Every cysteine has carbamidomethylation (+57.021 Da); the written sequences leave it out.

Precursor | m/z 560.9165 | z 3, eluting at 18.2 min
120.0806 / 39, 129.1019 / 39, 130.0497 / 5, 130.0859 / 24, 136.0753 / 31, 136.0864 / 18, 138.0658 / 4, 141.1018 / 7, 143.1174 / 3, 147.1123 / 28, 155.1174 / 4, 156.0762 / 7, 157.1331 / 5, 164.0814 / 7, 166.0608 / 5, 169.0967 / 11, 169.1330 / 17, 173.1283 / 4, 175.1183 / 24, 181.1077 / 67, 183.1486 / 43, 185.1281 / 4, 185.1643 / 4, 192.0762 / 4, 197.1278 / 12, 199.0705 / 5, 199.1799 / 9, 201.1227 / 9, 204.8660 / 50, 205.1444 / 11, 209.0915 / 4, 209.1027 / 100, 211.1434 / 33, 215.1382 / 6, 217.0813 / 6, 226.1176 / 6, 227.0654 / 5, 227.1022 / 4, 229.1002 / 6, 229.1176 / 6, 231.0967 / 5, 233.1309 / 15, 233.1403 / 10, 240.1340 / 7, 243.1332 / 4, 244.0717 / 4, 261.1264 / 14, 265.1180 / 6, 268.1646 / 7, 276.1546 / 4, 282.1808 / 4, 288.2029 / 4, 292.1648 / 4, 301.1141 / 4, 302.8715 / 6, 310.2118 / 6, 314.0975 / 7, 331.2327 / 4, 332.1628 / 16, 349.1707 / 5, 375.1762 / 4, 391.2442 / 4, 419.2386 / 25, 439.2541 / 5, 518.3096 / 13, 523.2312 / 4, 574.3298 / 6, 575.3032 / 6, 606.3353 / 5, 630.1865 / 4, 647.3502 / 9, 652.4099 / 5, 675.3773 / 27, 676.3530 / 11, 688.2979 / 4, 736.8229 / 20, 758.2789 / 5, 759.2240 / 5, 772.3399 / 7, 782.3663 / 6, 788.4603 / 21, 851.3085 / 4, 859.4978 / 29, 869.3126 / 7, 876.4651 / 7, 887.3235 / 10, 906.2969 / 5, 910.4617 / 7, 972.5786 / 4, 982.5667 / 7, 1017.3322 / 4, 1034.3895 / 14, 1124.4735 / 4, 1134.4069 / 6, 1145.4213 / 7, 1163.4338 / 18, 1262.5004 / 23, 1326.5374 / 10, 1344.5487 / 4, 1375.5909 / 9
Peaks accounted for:
m/z 147.1123: y1+
m/z 349.1707: y3+
m/z 758.2789: y6+
m/z 887.3235: y7+
m/z 1034.3895: y8+
m/z 1163.4338: y9+
m/z 1262.5004: y10+
m/z 1375.5909: y11+
m/z 688.2979: y11++
m/z 736.8229: y12++
m/z 772.3399: y13++
m/z 209.1027: b2+
m/z 419.2386: b4+
m/z 518.3096: b5+
m/z 647.3502: b6+
m/z 129.1019: y1-H2O+
m/z 130.0859: y1-NH3+
m/z 869.3126: y7-H2O+
m/z 1145.4213: y9-H2O+
m/z 181.1077: a2+
m/z 391.2442: a4+
m/z 282.1808: int(APL)
m/z 310.2118: int(PLV)
m/z 439.2541: int(PLVE)
m/z 120.0806: imm. F
Candidate sequences:
* HAPLVEFEEEESDK, carrying a sodium ion in place of a proton (+21.982 Da) at an undetermined site [highly likely]
Protein: Methylcrotonoyl-CoA carboxylase subunit alpha, mitochondrial (Mccc1, Q99MR8)
Protein positions: 704-717

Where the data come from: The sample was prepared from Mus musculus. The sample: treatment: anti-MCCA antibody pull-down. Cleavage enzyme: trypsin. Fragmentation: HCD; instrument: Q Exactive.